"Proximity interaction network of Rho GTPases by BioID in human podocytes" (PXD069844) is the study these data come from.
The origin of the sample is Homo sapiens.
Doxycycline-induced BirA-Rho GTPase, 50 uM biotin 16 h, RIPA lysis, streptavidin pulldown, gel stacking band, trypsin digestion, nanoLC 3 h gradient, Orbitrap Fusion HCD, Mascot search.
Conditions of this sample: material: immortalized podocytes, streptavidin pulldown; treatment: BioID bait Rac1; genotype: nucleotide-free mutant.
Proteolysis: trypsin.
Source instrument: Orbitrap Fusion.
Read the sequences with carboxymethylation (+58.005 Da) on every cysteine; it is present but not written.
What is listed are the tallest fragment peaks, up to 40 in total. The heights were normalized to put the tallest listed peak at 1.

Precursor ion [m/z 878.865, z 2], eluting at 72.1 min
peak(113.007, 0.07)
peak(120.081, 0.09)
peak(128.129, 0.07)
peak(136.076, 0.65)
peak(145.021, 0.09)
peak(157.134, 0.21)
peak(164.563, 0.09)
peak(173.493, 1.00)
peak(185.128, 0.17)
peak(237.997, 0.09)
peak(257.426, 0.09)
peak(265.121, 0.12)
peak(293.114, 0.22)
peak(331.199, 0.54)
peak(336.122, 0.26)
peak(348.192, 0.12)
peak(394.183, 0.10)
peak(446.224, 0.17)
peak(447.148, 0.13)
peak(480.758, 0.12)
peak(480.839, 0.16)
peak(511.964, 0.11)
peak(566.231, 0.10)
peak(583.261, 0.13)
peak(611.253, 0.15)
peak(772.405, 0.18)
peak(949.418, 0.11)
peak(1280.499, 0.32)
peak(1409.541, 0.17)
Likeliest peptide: ALYESDENCEVDPSK 90%
Modifications: only the fixed ones
Elemental formula: C72H109N17O32S
Calculated monoisotopic mass: 1755.7145 Da
Bond coverage: 5 of 14
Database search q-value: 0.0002
Assignments: 331.199 y3, 446.224 y4, 1280.499 y11, 1409.541 y12, 185.128 b2, 348.192 b3, 157.134 a2, 293.114 internal YE, 136.076 Y immonium